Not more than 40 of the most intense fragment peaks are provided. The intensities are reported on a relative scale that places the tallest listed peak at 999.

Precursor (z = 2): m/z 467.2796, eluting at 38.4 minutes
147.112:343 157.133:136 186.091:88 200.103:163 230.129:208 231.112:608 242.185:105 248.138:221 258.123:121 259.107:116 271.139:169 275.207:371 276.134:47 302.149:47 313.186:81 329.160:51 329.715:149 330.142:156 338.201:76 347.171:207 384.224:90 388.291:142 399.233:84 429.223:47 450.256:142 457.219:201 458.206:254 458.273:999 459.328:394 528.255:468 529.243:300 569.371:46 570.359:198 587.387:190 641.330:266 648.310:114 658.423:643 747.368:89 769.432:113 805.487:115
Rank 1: QFAQALKK (0.99)
Modified residues: none
Precursor error: +0.3 ppm
Explained intensity: 77%
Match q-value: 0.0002
Peak assignments:
* 147.11 = y1
* 275.21 = y2
* 388.29 = y3
* 459.33 = y4
* 587.39 = y5
* 658.42 = y6
* 329.72 = y6^2
* 805.49 = y7
* 276.13 = b2
* 347.17 = b3
* 570.36 = y5-17
* 258.12 = b2-18
* 259.11 = b2-17
* 329.16 = b3-18
* 330.14 = b3-17
* 457.22 = b4-18
* 458.21 = b4-17
* 528.26 = b5-18
* 529.24 = b5-17
* 769.43 = b7-18
* 248.14 = a2
* 458.27 = p-18^2
* 200.10 = internal AQ
* 242.19 = internal LK
* 271.14 = internal AQA
* 313.19 = internal QAL
* 384.22 = internal AQAL

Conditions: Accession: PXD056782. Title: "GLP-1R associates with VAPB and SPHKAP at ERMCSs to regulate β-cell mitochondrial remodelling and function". The sample was obtained from Rattus norvegicus. Sample conditions: material: beta cell line (insulinoma cells); extract: anti-FLAG co-immunoprecipitate, on-bead tryptic digest. The digesting enzyme was trypsin. Data were collected with HCD fragmentation on Q Exactive.